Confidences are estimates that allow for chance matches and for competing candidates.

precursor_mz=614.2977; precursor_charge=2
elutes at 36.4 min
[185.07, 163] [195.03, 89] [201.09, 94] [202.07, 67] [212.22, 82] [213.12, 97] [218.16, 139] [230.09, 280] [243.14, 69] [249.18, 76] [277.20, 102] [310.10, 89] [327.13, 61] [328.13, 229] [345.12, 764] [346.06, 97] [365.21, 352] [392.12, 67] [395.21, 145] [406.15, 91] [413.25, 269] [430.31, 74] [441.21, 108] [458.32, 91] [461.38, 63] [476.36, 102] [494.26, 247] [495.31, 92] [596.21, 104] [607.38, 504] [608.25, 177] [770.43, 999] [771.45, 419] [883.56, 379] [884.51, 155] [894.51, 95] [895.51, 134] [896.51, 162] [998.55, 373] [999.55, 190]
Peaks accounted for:
218.16  y2
365.21  y3
494.26  y4
607.38  y5
770.43  y6
883.56  y7
998.55  y8
230.09  b2
345.12  b3
458.32  b4
201.09  y2-NH3
476.36  y4-H2O
212.22  b2-H2O
213.12  b2-NH3
327.13  b3-H2O
328.13  b3-NH3
441.21  b4-NH3
430.31  a4
495.31  y4 isotope
608.25  y5 isotope
771.45  y6 isotope
884.51  y7 isotope
999.55  y8 isotope
Candidates: {"DNDLYLEFAK": "confident"}
PTMs: none; Calculated mass: 1226.5819 Da; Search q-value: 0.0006; Residues whose order the peaks leave open: D1-N2, A9-K10

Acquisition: Pooled cell aggregates bead-beaten, 30 kDa filter washed, FASP with DTT/iodoacetamide and trypsin; nanoLC C18 30 min gradient, Orbitrap Fusion Lumos positive ESI data-dependent acquisition, label-free. The peptides result from digestion with trypsin. Mass spectrometer Orbitrap Fusion Lumos, fragmentation HCD. Fragment masses are of low resolution, good to about 0.5 m/z.